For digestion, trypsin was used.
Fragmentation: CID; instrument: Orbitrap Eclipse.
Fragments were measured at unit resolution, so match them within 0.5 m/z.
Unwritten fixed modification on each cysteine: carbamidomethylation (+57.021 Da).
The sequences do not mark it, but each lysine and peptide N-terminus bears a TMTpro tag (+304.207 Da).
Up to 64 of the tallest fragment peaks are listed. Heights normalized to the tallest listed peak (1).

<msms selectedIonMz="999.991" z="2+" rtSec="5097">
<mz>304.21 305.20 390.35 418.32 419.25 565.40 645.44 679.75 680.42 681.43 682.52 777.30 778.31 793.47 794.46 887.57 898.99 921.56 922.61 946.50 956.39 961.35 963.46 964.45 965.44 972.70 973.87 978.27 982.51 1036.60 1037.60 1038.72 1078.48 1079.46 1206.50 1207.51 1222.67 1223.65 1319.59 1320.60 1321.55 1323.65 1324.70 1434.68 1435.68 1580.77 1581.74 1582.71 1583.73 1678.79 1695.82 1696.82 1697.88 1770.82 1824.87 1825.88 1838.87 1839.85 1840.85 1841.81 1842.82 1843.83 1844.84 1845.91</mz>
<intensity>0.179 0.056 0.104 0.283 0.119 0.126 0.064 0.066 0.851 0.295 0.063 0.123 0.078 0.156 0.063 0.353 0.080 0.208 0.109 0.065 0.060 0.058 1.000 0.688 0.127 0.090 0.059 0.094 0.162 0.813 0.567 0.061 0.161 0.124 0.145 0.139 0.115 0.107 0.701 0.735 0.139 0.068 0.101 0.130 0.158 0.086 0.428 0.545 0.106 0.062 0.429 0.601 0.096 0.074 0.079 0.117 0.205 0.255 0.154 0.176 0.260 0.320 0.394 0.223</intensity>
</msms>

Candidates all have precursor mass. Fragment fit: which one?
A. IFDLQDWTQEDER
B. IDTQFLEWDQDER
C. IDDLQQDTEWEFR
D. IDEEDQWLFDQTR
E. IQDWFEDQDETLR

A, IFDLQDWTQEDER. Matched b and y ion counts: 20 for A, 7 for B, 4 for C, 5 for D and 3 for E.

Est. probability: 0.99
Assignments: 304.21 [y(2)]; 419.25 [y(3)]; 777.30 [y(6)]; 963.46 [y(7)]; 1078.48 [y(8)]; 1206.50 [y(9)]; 1319.59 [y(10)]; 1434.68 [y(11)]; 1581.74 [y(12)]; 418.32 [b(1)]; 565.40 [b(2)]; 680.42 [b(3)]; 793.47 [b(4)]; 921.56 [b(5)]; 1036.60 [b(6)]; 1222.67 [b(7)]; 1323.65 [b(8)]; 1580.77 [b(10)]; 1695.82 [b(11)]; 1824.87 [b(12)]; 946.50 [y(7)-NH3]; 1678.79 [b(11)-NH3]; 390.35 [a(1)]; 681.43 [b(3) isotope]; 778.31 [y(6) isotope]; 794.46 [b(4) isotope]; 922.61 [b(5) isotope]; 964.45 [y(7) isotope]; 1037.60 [b(6) isotope]; 1079.46 [y(8) isotope]; 1207.51 [y(9) isotope]; 1223.65 [b(7) isotope]